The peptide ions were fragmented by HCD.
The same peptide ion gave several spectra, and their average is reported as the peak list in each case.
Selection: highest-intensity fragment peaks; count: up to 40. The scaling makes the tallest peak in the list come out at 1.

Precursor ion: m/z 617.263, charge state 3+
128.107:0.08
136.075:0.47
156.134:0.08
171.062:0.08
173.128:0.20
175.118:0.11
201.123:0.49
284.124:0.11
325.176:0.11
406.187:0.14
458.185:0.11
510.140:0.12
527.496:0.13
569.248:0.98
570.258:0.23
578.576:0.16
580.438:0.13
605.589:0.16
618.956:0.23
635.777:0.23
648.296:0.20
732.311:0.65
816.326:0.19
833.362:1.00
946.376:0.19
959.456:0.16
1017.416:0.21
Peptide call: VTN(deam)MDPADTATYYC(cam)AR (90%)
Monoisotopic mass: 1848.7659 Da; Explained intensity: 75%; Backbone bonds with an ion: 7 of 15
Labelled peaks:
128.107:0.08 <n/a>
136.075:0.47 <immonium Y>
156.134:0.08 <n/a>
171.062:0.08 <n/a>
173.128:0.20 <a2>
175.118:0.11 <y1>
201.123:0.49 <b2>
284.124:0.11 <internal DPA>
325.176:0.11 <n/a>
406.187:0.14 <y3>
458.185:0.11 <n/a>
510.140:0.12 <n/a>
527.496:0.13 <n/a>
569.248:0.98 <y4>
570.258:0.23 <y4 13C>
578.576:0.16 <n/a>
580.438:0.13 <n/a>
605.589:0.16 <n/a>
618.956:0.23 <n/a>
635.777:0.23 <y11-H2O 2+>
648.296:0.20 <n/a>
732.311:0.65 <y5>
816.326:0.19 <y6-NH3>
833.362:1.00 <y6>
946.376:0.19 <b9>
959.456:0.16 <n/a>
1017.416:0.21 <b10>